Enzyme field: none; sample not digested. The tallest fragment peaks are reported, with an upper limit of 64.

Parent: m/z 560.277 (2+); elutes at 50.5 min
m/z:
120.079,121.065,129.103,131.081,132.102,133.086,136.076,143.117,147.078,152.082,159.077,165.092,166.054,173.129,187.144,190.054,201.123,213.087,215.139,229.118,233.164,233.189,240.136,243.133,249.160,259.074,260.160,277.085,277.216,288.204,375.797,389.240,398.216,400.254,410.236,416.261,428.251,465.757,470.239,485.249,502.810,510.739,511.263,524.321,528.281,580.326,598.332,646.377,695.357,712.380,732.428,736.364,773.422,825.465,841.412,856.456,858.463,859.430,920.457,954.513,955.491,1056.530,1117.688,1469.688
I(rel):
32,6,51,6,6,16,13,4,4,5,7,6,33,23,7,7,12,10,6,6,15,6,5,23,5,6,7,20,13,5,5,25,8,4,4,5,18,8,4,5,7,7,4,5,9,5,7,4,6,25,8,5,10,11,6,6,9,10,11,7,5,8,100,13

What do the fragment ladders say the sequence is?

For the precursor at m/z 560.277 in charge state 2+, the neutral mass is 1118.539 Da.

b-ion ladder, read starting at the N-terminus, from a single proton (1.007):
b? 398.216: +397.209 = residues not identified by this step
b? 485.249: +87.033 = S
b? 598.332: +113.083 = L/I
b? 712.380: +114.048 = N
b? 825.465: +113.085 = L/I
b? 954.513: +129.048 = E
Last b ion to whole peptide (MH+, less water): 147.02 = M(+15.99)

Sequence with mass gaps: [gap 397.209]SLNLEM(ox). Read L as L or I.

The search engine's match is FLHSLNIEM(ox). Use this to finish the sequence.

FLH accounts for the 397.209 gap (calc. 397.211).
Total: 1118.543 Da calculated, 1118.539 Da from the precursor.

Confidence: confident
Peaks accounted for: imm. F 120.079 | y1 166.054 | a2 233.164 | b4²⁺ 243.133 | y2-H2O 277.085 | b3 398.216 | internal-SLNI 428.251 | b4 485.249 | precursor-CH4SO²⁺ 528.281 | b5-H2O 580.326 | b5 598.332 | b6-NH3 695.357 | b6 712.380 | b7 825.465 | b8 954.513